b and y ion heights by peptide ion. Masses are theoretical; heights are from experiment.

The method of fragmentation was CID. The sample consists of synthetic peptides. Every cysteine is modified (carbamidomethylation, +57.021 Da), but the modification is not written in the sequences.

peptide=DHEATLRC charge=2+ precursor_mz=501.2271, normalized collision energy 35
179.048	9	y1
253.093	60	b2
335.150	13	y2
382.136	42	b3
412.206	40	b7++
443.714	53	y7++
448.234	22	y3
453.173	15	b4
549.281	31	y4
554.221	5	b5
620.318	82	y5
667.305	4	b6
749.361	100	y6
823.406	13	b7

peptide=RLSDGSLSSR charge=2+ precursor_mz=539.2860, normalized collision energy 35
175.119	5	y1
262.151	1	y2
270.192	2	b2
303.664	2	y6++
349.183	2	y3
357.224	2	b3
404.693	2	y8++
408.714	4	b8++
452.230	1	b9++
461.235	1	y9++
462.267	2	y4
472.251	88	b4
529.273	4	b5
549.299	1	y5
606.321	100	y6
616.305	5	b6
721.348	4	y7
729.389	11	b7
808.380	9	y8
816.421	7	b8
903.453	9	b9
921.464	14	y9

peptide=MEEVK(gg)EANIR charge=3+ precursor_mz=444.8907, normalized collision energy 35
175.119	11	y1
201.627	19	y3++
237.145	3	y4++
261.090	43	b2
288.203	13	y2
301.666	1	y5++
366.173	31	b5++
390.133	28	b3
402.246	67	y3
422.735	100	y6++
430.695	18	b6++
466.213	14	b7++
472.270	24	y7++
473.283	74	y4
489.201	41	b4
523.235	6	b8++
536.791	79	y8++
579.777	2	b9++
601.312	98	y9++
602.326	79	y5
731.339	5	b5
844.464	3	y6
860.382	2	b6

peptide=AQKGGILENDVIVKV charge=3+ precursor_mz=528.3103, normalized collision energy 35
200.103	5	b2
229.670	2	y4++
246.181	27	y2
328.198	49	b3
334.708	5	b7++
336.718	5	y6++
345.250	16	y3
385.219	8	b4
393.740	6	y7++
399.229	12	b8++
442.241	7	b5
456.251	20	b9++
458.334	44	y4
513.764	29	b10++
514.803	13	y9++
555.325	32	b6
557.402	15	y5
563.299	15	b11++
571.345	5	y10++
599.856	3	y11++
619.841	23	b12++
628.366	2	y12++
668.409	19	b7
669.375	88	b13++
672.429	9	y6
692.414	26	y13++
733.422	100	b14++
756.443	4	y14++
786.472	12	y7
797.452	8	b8
911.495	2	b9
915.515	5	y8
1337.742	1	b13